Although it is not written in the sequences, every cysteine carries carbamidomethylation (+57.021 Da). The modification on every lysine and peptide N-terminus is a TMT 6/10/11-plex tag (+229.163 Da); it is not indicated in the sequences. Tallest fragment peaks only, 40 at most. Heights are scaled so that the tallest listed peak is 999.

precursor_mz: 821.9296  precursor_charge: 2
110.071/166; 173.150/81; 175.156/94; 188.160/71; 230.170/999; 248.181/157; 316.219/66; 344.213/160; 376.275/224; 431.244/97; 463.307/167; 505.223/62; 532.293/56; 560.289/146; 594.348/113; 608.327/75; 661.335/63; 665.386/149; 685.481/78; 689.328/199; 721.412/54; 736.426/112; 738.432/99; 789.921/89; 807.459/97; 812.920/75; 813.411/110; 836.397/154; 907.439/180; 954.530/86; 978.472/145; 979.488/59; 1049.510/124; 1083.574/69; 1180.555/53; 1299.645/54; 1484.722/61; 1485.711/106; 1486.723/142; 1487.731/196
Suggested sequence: NSEEFAAAMSK, probability 99%
Modifications: only the fixed ones; Elemental formula: C65[13C]8H117N15[15N]2O23S; Monoisotopic mass: 1641.8438 Da; Mass error: +0.5 ppm; Share of listed intensity explained: 70%; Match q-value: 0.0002; Order not fixed by the main ion series: none
Fragment annotation: 376.275 (y1), 463.307 (y2), 594.348 (y3), 665.386 (y4), 736.426 (y5), 807.459 (y6), 954.530 (y7), 1083.574 (y8), 1299.645 (y10), 344.213 (b1), 431.244 (b2), 560.289 (b3), 689.328 (b4), 836.397 (b5), 907.439 (b6), 978.472 (b7), 1049.510 (b8), 1180.555 (b9), 316.219 (a1), 532.293 (a3), 661.335 (a4), 812.920 (prec-H2O²⁺), 813.411 (prec-NH3²⁺), 230.170 (whole tag)

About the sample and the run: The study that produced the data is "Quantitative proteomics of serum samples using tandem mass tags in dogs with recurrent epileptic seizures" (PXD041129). The sample comes from Canis lupus. The sample: material: serum. Peptides were produced with trypsin as the protease. The spectra were recorded on Q Exactive.